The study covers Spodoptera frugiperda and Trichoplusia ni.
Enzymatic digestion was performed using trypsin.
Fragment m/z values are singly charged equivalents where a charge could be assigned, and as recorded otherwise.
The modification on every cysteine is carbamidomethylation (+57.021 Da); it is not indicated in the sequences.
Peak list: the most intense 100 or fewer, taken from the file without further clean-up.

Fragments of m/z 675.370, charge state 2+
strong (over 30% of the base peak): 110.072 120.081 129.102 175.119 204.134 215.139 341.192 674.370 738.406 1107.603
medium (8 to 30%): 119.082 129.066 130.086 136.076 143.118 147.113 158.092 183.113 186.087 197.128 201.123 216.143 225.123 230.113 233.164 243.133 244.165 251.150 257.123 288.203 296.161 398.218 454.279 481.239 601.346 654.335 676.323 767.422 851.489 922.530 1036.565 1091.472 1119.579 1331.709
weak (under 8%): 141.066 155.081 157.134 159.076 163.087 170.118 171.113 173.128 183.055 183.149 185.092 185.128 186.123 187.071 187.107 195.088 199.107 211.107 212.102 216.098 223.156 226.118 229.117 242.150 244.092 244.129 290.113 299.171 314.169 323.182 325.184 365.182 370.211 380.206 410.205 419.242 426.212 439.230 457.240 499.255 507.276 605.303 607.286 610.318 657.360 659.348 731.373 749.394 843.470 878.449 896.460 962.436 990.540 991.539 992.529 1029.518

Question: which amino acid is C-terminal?
Lysine (K)

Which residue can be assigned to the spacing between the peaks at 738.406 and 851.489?
gap=113.083; residue=leucine or isoleucine (L/I); residue mass=113.084

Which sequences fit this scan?
#1 EIANALHFLHGK, 99%

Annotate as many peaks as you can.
{"147.113": "y1 +K", "204.134": "y2 +G", "341.192": "y3 +H", "454.279": "y4 +L", "601.346": "y5 +F", "738.406": "y6 +H", "851.489": "y7 +L", "922.530": "y8 +A", "1036.565": "y9 +N", "1107.603": "y10 +A", "243.133": "b2 +EI", "314.169": "b3 +A", "499.255": "b5 +NA", "749.394": "b7 +LH", "896.460": "b8 +F", "129.102": "y1-H2O", "130.086": "y1-NH3", "186.123": "y2-H2O", "187.107": "y2-NH3", "323.182": "y3-H2O", "225.123": "b2-H2O", "296.161": "b3-H2O", "410.205": "b4-H2O", "481.239": "b5-H2O", "731.373": "b7-H2O", "878.449": "b8-H2O", "991.539": "b9-H2O", "992.529": "b9-NH3", "215.139": "a2", "157.134": "internal IA-CO", "158.092": "internal AN-CO", "185.128": "internal IA", "186.087": "internal AN", "195.088": "internal HG", "223.156": "internal LH-CO", "251.150": "internal LH", "257.123": "internal ANA", "299.171": "internal IAN", "370.211": "internal IANA", "398.218": "internal LHF", "110.072": "immonium H", "120.081": "immonium F", "216.143": "a2 iso1"}

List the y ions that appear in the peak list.
y1, y2, y3, y4, y5, y6, y7, y8, y9 and y10.

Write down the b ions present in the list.
b2, b3, b5, b7 and b8.

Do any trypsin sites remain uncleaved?
No, none.